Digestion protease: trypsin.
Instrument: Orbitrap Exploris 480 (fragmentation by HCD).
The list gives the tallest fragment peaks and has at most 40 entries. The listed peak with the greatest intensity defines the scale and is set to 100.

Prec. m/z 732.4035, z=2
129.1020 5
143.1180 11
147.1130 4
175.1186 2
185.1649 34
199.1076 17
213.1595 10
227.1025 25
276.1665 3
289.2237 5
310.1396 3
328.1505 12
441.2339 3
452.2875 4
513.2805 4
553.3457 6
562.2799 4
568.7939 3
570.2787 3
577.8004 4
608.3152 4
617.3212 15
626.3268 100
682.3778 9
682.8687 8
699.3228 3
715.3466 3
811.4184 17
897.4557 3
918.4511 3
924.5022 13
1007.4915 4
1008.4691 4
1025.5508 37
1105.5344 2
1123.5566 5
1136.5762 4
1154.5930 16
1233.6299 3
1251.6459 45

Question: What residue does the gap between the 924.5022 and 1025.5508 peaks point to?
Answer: Spacing 101.0486 -> threonine (T), residue mass 101.0477.

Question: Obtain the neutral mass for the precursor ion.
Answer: Neutral mass = 2 × (m/z − 1.00728) = 1462.792 Da.

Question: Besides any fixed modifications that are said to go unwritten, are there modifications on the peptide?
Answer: Yes. Modification list: methylation on K11.

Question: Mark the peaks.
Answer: y_1-H2O 129.1020 | y_1 147.1130 | a_2 185.1649 | int(PE-CO) 199.1076 | b_2 213.1595 | int(PE) 227.1025 | y_2 289.2237 | int(PET-H2O) 310.1396 | int(PET) 328.1505 | int(LPET) 441.2339 | y_3 452.2875 | y_8²⁺ 513.2805 | y_9-H2O²⁺ 568.7939 | int(PETLE) 570.2787 | y_9²⁺ 577.8004 | y_10-H2O²⁺ 617.3212 | y_10²⁺ 626.3268 | y_5 682.3778 | y_11²⁺ 682.8687 | int(PETLEE) 699.3228 | y_6 811.4184 | y_7 924.5022 | y_8 1025.5508 | y_9-H2O 1136.5762 | y_9 1154.5930 | y_10-H2O 1233.6299 | y_10 1251.6459

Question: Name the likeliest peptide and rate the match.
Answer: VLPETLEETYK(me)K
Reliability: strong

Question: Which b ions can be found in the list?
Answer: b2.

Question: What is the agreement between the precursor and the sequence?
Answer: m/z (calc) = 732.4032; error = +0.4 ppm.

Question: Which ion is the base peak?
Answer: The identity of the m/z 626.3268 peak is y_10²⁺: the last 10 residues (PETLEETYKK), charge 2+.